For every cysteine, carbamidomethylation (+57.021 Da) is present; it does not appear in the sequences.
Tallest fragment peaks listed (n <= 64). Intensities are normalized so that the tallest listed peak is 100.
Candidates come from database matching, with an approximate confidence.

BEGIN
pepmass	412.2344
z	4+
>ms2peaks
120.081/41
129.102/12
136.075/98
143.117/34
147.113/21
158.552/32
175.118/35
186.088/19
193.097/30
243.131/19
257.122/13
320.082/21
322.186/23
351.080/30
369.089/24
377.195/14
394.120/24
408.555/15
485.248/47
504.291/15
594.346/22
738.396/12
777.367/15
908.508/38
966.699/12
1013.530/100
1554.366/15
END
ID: AGGAPTLAVGIAHVFHK
Confidence: 90%
Calculated mass: 1644.9100 Da | Error: -0.9 ppm | Explained intensity: 25% | Bond coverage: 5 of 16 | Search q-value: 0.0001 | Measured neutral mass: 1644.908 Da | Order taken from the database: A1-G3, P5-A8, V9-I11, A12-H16
Assigned peaks: 120.081: F immonium, 129.102: y1-18, 147.113: y1, 186.088: b3, 257.122: b4, 322.186: internal-IAH, 504.291: y9^2+, 738.396: y6, 908.508: b11

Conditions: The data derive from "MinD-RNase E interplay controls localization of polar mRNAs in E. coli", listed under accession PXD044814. Organism: Escherichia coli. Enzyme: trypsin. Mass spectrometer used: Q Exactive Plus. Charge deconvolution was applied to those fragments whose charge was readable.